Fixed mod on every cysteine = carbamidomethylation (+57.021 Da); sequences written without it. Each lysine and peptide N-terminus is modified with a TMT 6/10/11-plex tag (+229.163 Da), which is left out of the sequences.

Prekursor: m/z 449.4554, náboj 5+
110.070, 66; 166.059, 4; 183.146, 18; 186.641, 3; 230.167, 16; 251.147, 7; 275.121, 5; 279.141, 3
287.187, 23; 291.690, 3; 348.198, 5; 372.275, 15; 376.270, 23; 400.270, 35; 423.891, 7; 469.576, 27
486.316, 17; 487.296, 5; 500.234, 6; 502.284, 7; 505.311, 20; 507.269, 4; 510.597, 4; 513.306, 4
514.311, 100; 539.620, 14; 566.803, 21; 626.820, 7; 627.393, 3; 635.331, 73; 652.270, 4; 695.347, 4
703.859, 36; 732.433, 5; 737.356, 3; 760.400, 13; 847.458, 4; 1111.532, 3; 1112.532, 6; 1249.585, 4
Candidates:
* GLNIPLHHERDNIEK: 0.90
PTMs: only the fixed ones; Precursor error: -8.1 ppm; Intensity explained: 90%; Bond coverage: 13 of 14; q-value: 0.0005; Protein match: TRAF family member-associated NF-kappa-B activator (Tank, P70347); Position in protein: 159-173; Organism: Mus musculus; Order not fixed by the main ion series: N12-I13
Explained peaks:
376.27,y1
505.31,y2
732.43,y4
847.46,y5
502.28,y6++
566.80,y7++
635.33,y8++
423.89,y8+++
703.86,y9++
469.58,y9+++
760.40,y10++
507.27,y10+++
539.62,y11+++
287.19,b1
400.27,b2
514.31,b3
627.39,b4
487.30,y2-H2O
626.82,y8-NH3++
695.35,y9-NH3++
372.28,a2
486.32,a3
251.15,internal LH
275.12,internal HH
348.20,internal PLH
110.07,Imm-H
230.17,intact tag

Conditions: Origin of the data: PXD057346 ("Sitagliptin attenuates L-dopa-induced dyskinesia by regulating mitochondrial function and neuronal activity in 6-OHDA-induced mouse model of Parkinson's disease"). Sample organism: Mus musculus. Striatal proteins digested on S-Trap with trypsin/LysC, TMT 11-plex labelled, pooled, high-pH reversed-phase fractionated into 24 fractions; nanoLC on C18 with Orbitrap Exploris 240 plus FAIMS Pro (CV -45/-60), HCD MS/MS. Conditions of this sample: run type: fraction series; material: striatum; mixed conditions: vehicle + L-dopa and sitagliptin + L-dopa; fraction: fraction 01. Protease used: trypsin. Fragment spectra were generated by HCD and measured on Orbitrap Exploris 240.